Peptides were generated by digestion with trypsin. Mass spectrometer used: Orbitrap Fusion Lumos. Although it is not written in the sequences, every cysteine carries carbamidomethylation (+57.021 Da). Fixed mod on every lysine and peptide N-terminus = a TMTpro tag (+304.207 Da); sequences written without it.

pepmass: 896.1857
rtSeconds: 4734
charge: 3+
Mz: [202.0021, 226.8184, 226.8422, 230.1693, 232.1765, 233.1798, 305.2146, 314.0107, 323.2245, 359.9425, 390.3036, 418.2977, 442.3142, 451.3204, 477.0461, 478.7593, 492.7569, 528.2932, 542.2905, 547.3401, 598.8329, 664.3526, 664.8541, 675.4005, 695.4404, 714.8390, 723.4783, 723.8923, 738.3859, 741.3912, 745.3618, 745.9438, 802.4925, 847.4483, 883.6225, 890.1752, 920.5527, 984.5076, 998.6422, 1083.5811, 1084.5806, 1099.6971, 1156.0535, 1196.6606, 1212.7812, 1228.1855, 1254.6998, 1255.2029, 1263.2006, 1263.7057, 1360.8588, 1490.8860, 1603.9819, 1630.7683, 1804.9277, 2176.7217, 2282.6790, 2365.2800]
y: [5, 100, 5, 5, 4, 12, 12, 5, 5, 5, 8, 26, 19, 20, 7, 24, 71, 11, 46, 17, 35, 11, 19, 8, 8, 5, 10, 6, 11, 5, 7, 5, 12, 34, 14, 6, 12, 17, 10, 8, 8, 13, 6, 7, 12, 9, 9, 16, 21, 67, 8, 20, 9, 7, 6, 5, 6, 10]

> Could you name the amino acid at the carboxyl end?
Lysine, i.e. K.

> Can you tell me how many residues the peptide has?
It has 15 residues.

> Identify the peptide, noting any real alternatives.
IEQGDHVIMFLTDKK
Confidence: very strong

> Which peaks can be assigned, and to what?
y1 at 451.3204, y2 at 883.6225, y2^2+ at 442.3142, y3 at 998.6422, y4 at 1099.6971, y5 at 1212.7812, y7 at 1490.8860, y7^2+ at 745.9438, y8 at 1603.9819, y8^2+ at 802.4925, y10^2+ at 920.5527, b1 at 418.2977, b2 at 547.3401, b3 at 675.4005, b5 at 847.4483, b6 at 984.5076, b6^2+ at 492.7569, b7 at 1083.5811, b7^2+ at 542.2905, b8 at 1196.6606, b8^2+ at 598.8329, b9^2+ at 664.3526, a1 at 390.3036, precursor-18^3+ at 890.1752, intact tag at 305.2146, b7 isotope at 1084.5806

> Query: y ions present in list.
y1, y2, y3, y4, y5, y7, y8 and y10.